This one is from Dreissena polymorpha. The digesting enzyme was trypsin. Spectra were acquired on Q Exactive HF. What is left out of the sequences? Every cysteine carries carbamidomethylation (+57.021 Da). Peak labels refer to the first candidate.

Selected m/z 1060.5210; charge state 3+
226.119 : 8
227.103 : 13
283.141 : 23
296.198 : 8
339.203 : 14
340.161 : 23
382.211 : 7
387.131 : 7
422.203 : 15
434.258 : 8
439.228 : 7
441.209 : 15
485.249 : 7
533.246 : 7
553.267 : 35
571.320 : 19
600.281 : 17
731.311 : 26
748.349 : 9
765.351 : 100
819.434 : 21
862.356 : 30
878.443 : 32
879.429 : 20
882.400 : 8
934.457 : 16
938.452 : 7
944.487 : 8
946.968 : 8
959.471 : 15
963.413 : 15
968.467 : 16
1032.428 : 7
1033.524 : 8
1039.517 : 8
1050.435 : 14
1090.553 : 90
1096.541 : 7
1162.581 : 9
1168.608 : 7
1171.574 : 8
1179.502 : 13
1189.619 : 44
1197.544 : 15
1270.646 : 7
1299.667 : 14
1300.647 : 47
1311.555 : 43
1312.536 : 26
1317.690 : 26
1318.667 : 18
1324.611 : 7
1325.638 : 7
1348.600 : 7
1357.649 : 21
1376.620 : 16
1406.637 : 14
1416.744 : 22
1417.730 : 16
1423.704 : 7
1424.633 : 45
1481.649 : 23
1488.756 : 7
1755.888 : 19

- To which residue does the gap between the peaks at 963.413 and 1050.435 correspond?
  The gap amounts to 87.022; the matching residue is serine (S) at residue mass 87.032.

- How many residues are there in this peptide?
  The peptide has 29 residues.

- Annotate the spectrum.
  1090.553 is y(10), 1300.647 is y(12)-NH3, 1424.633 is b(12), 1189.619 is y(11), 1311.555 is b(11), 878.443 is y(17)++, 862.356 is b(7), 731.311 is b(6), 1317.690 is y(12), 1481.649 is b(13), 283.141 is int(PNA), 340.161 is int(GPNA), 1416.744 is y(13), 819.434 is y(7), 1755.888 is y(17), 571.320 is y(5), 600.281 is b(5), 934.457 is y(8), 963.413 is b(8), 1406.637 is b(12)-H2O, 1299.667 is y(12)-H2O, 1050.435 is b(9), 1179.502 is b(10)-H2O, 434.258 is y(4), 882.400 is b(16)++, 1033.524 is y(9), 1032.428 is b(9)-H2O, 485.249 is b(4)

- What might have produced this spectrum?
  TFVHDMMTSFNIGPNAVQVGVDTFHSTVK [fairly confident]